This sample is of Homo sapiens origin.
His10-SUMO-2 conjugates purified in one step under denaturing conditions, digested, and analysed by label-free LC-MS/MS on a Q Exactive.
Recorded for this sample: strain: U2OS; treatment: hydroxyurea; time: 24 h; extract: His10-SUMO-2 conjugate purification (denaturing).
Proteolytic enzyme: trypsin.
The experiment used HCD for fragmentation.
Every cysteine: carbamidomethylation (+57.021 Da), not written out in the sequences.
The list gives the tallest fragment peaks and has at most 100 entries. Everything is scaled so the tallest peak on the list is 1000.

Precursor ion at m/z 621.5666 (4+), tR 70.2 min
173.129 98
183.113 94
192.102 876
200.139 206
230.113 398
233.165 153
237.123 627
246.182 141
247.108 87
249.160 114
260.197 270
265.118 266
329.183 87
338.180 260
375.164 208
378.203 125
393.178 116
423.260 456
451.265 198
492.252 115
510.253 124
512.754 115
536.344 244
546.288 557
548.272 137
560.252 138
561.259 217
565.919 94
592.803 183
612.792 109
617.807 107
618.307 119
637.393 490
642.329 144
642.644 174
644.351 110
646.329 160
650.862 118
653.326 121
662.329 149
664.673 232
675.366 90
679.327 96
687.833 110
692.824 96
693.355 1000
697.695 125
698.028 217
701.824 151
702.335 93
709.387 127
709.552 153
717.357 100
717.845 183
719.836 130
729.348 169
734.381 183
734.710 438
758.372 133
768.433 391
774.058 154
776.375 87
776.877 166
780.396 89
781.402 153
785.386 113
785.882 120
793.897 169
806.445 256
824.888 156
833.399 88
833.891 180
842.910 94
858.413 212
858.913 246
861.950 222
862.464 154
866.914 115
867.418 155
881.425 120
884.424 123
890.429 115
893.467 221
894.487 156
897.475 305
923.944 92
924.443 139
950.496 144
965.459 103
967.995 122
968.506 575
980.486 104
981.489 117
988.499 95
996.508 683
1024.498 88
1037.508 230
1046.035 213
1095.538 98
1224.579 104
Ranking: {"YTQVGPDHNRSFIAEMTIYIK": "99%"}
Mods: none; Calculated mass: 2482.2315 Da; Share of listed intensity explained: 42%
Assigned peaks: 260.20 = y2, 423.26 = y3, 536.34 = y4, 637.39 = y5, 768.43 = y6, 897.48 = y7, 968.51 = y8, 861.95 = y14^2, 968.00 = y16^2, 996.51 = y17^2, 664.67 = y17^3, 1046.04 = y18^2, 697.70 = y18^3, 774.06 = y20^3, 265.12 = b2, 393.18 = b3, 492.25 = b4, 646.33 = b6, 701.82 = b12^2, 758.37 = b13^2, 793.90 = b14^2, 858.41 = b15^2, 923.94 = b16^2, 950.50 = y8-18, 247.11 = b2-18, 375.16 = b3-18, 692.82 = b12-18^2, 785.39 = b14-17^2, 965.46 = b17-18^2, 237.12 = a2, 329.18 = int TQV, 378.20 = int TIY, 698.03 = y18^3 13C, 785.88 = b14-17^2 13C, 858.91 = b15^2 13C, 924.44 = b16^2 13C